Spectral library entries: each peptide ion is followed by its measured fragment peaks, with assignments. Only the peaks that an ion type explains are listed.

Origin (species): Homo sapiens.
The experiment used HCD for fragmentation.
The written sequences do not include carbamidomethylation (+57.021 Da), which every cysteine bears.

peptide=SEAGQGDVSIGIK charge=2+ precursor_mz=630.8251
129.065 <7> (int AG)
129.102 <29> (y1-H2O)
130.086 <10> (y1-NH3)
147.113 <26> (y1)
173.129 <5> (int SI-CO)
186.087 <10> (int GQ)
189.087 <62> (a2)
199.070 <4> (b2-H2O)
201.123 <4> (int SI)
217.082 <100> (b2)
257.124 <10> (int AGQ)
260.197 <10> (y2)
270.108 <6> (b3-H2O)
272.123 <4> (int GDV)
284.124 <22> (int DVS-H2O)
288.119 <14> (b3)
302.135 <4> (int DVS)
317.217 <31> (y3)
359.155 <7> (int GDVS)
430.302 <16> (y4)
514.276 <7> (y11-NH3^2)
517.334 <24> (y5)
616.401 <20> (y6)
731.428 <8> (y7)
788.450 <66> (y8)
899.484 <10> (y9-NH3)
916.510 <9> (y9)
956.499 <6> (y10-NH3)
973.526 <31> (y10)
1044.565 <29> (y11)
Conf.: 99%

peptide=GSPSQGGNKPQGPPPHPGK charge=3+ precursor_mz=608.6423
117.065 <3> (a2)
129.102 <5> (y1-H2O)
145.060 <4> (b2)
157.096 <6> (int SP-CO)
185.092 <15> (int SP)
204.134 <4> (y2)
224.104 <5> (b3-H2O)
295.138 <7> (int PSQ-H2O)
301.187 <42> (y3)
313.151 <6> (int PSQ)
329.143 <3> (b4)
365.204 <3> (y7^2)
506.269 <7> (y10^2)
560.626 <100> (y17^3)
589.630 <3> (y18^3)
602.638 <7> (parent-H2O^3)
655.857 <4> (y13^2)
684.363 <44> (y14^2)
729.403 <6> (y7)
739.880 <20> (y15-NH3^2)
748.390 <24> (y15^2)
782.905 <3> (y16-H2O^2)
783.394 <4> (y16-NH3^2)
786.420 <7> (y8)
791.908 <50> (y16^2)
831.933 <3> (y17-NH3^2)
840.429 <13> (y17^2)
1011.540 <15> (y10)
Conf.: 99%

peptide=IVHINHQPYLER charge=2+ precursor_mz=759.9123
110.072 <49> (immonium H)
112.088 <2> (immonium R-NH3)
136.076 <2> (immonium Y)
175.119 <24> (y1)
185.165 <10> (a2)
223.154 <18> (int HI-CO)
237.135 <9> (int VH)
251.151 <12> (int HI)
304.162 <2> (y2)
332.209 <3> (b3-H2O)
350.218 <85> (b3)
380.168 <3> (int NHQ)
435.310 <3> (a4)
463.304 <11> (b4)
577.347 <11> (b5)
585.309 <9> (y9^2)
645.326 <12> (y10-NH3^2)
653.835 <100> (y10^2)
677.361 <49> (y5)
686.410 <3> (a6)
694.861 <4> (y11-NH3^2)
703.371 <20> (y11^2)
714.405 <12> (b6)
750.911 <3> (parent-H2O^2)
751.403 <14> (parent-NH3^2)
805.422 <24> (y6)
842.461 <17> (b7)
925.448 <8> (y7-NH3)
942.482 <29> (y7)
1039.490 <8> (y8-NH3)
1056.523 <75> (y8)
1169.601 <47> (y9)
Conf.: 99%

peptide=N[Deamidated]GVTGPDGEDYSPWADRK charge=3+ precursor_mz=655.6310
129.103 <5> (y1-H2O)
136.077 <18> (immonium Y)
145.062 <11> (a2)
157.098 <3> (int GV)
159.078 <3> (int TG)
159.094 <2> (immonium W)
173.057 <22> (b2)
173.130 <3> (int VT-CO)
185.094 <4> (int SP)
201.125 <4> (int VT)
213.089 <16> (int PD)
244.131 <39> (a3)
258.147 <4> (int GVT)
270.110 <14> (int GPD)
272.126 <24> (b3)
284.140 <6> (int PW)
303.216 <27> (y2)
345.179 <12> (a4)
355.164 <16> (b4-H2O)
371.159 <15> (int TGPD)
373.172 <22> (b4)
386.711 <25> (y6^2)
399.154 <10> (int PDGE)
412.187 <7> (b5-H2O)
418.243 <5> (y3)
489.284 <20> (y4)
514.184 <15> (int PDGED)
662.309 <30> (y11^2)
675.364 <25> (y5)
719.818 <6> (y12^2)
754.414 <3> (y6-H2O)
755.390 <5> (y6-NH3)
759.343 <11> (y13-H2O^2)
768.348 <68> (y13^2)
772.417 <88> (y6)
787.861 <6> (y14-H2O^2)
788.351 <6> (y14-NH3^2)
796.859 <87> (y14^2)
797.360 <100> (y14^2 M+1)
838.383 <10> (y15-H2O^2)
847.384 <79> (y15^2)
847.882 <99> (y15^2 M+1)
859.444 <44> (y7)
925.423 <4> (y17^2)
943.362 <6> (b10)
1022.509 <35> (y8)
1137.539 <33> (y9)
1266.595 <6> (y10)
1323.615 <21> (y11)
1438.650 <13> (y12)
Conf.: 99%